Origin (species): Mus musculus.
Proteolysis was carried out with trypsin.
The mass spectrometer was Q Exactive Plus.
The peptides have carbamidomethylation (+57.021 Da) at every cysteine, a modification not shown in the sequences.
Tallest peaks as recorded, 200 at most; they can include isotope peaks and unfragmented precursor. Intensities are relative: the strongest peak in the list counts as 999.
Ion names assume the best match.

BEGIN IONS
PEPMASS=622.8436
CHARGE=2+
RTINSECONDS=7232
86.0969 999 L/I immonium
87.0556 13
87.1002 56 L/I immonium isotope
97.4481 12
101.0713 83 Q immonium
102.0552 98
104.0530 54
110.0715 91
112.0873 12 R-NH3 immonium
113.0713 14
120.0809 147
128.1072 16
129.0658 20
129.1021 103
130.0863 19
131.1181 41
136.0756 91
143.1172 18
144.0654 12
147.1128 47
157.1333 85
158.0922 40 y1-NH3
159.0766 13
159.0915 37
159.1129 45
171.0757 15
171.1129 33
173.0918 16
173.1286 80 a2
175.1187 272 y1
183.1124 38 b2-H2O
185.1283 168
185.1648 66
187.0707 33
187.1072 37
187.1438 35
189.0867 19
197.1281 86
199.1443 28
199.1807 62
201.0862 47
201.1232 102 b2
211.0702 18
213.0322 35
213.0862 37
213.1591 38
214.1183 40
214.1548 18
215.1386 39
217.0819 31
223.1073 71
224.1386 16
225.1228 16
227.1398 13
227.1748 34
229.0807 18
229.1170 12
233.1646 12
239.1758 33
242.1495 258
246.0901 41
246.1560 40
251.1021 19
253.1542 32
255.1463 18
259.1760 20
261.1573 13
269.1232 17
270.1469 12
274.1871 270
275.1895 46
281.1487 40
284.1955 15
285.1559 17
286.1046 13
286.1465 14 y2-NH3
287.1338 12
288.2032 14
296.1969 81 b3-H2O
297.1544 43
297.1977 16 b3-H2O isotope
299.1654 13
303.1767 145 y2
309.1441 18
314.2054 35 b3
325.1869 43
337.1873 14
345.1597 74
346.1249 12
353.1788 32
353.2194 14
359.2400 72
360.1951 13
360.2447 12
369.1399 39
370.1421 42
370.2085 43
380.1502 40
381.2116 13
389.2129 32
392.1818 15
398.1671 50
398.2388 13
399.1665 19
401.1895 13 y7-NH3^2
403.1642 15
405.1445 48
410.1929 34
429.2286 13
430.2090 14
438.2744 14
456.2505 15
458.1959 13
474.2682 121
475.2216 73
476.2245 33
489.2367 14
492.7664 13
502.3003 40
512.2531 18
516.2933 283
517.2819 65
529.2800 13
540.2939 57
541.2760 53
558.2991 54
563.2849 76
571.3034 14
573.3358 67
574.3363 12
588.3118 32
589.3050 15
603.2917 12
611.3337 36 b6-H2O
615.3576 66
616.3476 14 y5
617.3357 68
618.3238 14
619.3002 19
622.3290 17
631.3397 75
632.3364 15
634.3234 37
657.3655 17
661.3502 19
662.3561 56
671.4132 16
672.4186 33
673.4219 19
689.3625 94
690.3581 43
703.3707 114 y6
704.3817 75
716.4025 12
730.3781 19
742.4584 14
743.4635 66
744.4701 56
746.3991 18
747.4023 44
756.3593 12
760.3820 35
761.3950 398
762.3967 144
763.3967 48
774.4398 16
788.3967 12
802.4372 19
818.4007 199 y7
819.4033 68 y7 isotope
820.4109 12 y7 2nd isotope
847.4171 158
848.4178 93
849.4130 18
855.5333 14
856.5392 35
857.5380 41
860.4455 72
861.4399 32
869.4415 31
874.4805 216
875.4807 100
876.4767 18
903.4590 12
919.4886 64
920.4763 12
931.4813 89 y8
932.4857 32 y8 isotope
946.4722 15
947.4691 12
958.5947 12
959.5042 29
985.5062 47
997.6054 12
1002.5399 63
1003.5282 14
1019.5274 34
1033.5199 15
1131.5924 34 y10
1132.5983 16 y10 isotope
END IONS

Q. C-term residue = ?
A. That is arginine (R).

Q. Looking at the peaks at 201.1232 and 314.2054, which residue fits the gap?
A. Between the peaks lies a gap of 113.0822, matching leucine or isoleucine (L/I), for which the residue mass is 113.0841.

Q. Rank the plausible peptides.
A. LSLLDSVVDQR - 95%
Another precursor seems to contribute: VLM(ox)EQLTSVSEELDVR, charge 3, m/z 621.98; its peaks: b2 213.1591, y2 274.1871, b3 360.1951, y3 389.2129, b4 489.2367, y4 502.3003, y5 631.3397, b6 730.3781, y6 760.3820, y7 847.4171, y9 1033.5199